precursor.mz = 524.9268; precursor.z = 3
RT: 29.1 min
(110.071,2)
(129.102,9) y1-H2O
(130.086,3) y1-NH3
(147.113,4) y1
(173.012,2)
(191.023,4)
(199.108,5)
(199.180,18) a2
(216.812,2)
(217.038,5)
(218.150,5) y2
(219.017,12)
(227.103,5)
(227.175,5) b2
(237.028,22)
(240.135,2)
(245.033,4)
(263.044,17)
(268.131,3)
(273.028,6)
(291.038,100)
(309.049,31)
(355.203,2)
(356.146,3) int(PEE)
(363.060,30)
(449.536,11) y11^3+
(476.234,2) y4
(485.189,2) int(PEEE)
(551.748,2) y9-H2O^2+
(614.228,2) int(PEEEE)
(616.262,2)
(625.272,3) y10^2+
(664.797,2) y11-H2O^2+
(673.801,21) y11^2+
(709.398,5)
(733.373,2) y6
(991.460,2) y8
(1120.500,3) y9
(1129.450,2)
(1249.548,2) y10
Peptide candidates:
  LIPEEEEEKEEAK, probability 0.99
PTMs: none
Elemental formula: C67H109N15O28
Calculated mass: 1571.7566 Da
Precursor mass error: +1.2 ppm
Matched intensity: 27%
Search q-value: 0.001
Protein match: Zinc finger CCHC domain-containing protein 17 (Zcchc17, Q9ESX4)
Organism: Mus musculus
Measured neutral mass: 1571.759 Da
Peptide ends: one end was not made by the enzyme
Order taken from the database: E8-K9

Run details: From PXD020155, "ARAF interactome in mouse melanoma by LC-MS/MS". Sample from Mus musculus. Recorded for this sample: strain: NRAS-mutated mouse melanoma cells; material: cultured melanoma cells; medium: HAM F-12 with 10% fetal bovine serum; extract: anti-ARAF immunoprecipitation, on-bead tryptic digest. The peptides result from digestion with trypsin. Note that the data were acquired on Q Exactive HF-X with HCD fragmentation.